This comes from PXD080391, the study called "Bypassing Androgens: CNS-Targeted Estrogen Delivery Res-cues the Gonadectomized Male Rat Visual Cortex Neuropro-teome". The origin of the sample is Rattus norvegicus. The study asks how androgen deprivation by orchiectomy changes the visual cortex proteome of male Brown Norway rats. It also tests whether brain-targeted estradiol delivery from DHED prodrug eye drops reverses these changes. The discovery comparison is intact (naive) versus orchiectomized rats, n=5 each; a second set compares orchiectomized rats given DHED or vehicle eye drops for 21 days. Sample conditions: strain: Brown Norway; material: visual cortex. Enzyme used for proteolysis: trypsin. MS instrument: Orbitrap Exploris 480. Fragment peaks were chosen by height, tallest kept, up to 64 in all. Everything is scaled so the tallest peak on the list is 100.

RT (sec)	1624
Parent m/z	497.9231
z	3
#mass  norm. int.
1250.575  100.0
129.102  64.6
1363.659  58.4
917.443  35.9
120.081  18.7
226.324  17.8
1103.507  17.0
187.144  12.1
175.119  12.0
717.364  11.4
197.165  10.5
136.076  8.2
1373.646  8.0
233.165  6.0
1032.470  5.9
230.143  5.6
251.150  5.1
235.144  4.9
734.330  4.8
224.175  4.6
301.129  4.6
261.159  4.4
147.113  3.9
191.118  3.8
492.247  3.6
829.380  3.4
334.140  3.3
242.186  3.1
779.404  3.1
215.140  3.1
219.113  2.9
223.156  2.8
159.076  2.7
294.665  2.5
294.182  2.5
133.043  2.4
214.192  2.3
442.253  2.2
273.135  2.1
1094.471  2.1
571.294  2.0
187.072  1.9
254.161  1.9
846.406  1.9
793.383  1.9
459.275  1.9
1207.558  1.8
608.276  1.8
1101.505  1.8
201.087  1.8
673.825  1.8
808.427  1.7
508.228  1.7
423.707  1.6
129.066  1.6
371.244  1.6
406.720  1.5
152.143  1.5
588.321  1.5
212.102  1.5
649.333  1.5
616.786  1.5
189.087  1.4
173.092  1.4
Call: KLFADAEEEQRR (99%)
Modifications: none
Calculated monoisotopic mass: 1490.7478 Da
Matched intensity: 64%
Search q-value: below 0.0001
From protein: Vesicle-fusing ATPase (Nsf, Q9QUL6)
Protein positions: 304-315
Organism: Rattus norvegicus
Neutral mass: 1490.747 Da
Annotation: 175.12 y1 | 459.28 y3 | 230.14 y3(2+) | 588.32 y4 | 294.67 y4(2+) | 717.36 y5 | 846.41 y6 | 423.71 y6(2+) | 917.44 y7 | 1032.47 y8 | 1103.51 y9 | 1250.58 y10 | 1363.66 y11 | 242.19 b2 | 442.25 y3-NH3 | 571.29 y4-NH3 | 829.38 y6-NH3 | 508.23 y8-NH3(2+) | 616.79 y10-H2O(2+) | 673.83 y11-NH3(2+) | 224.18 b2-H2O | 371.24 b3-H2O | 214.19 a2 | 492.25 p-NH3(3+) | 159.08 int AD-CO | 173.09 int AE-CO | 187.07 int AD | 191.12 int FA-CO | 201.09 int AE | 219.11 int FA | 233.17 int LF-CO | 261.16 int LF | 334.14 int FAD | 120.08 imm. F